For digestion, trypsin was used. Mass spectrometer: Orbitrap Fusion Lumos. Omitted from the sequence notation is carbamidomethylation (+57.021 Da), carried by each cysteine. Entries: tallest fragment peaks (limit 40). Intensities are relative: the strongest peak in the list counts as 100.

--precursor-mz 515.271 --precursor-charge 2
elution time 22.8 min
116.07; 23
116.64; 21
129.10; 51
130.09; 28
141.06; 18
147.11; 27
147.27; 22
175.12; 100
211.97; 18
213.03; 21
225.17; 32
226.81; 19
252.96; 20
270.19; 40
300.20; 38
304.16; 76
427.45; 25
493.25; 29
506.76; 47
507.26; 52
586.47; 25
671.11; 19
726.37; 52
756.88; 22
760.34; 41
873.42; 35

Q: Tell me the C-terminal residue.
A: Arginine [R].

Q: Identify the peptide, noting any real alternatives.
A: RLPTEEER
Match probability: 95%

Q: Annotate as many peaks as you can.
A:
mz,ion
175.12,y1
270.19,b2
304.16,y2
506.76,precursor-NH3++
507.26,precursor-NH3++ M+1
726.37,b6
760.34,y6
873.42,y7

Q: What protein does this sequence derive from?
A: Uncharacterized protein (EHI_082540, C4M6A5), residues 1055 to 1062.

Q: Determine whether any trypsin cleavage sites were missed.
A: n = 1; after R1.

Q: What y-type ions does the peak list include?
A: y1, y2, y6 and y7.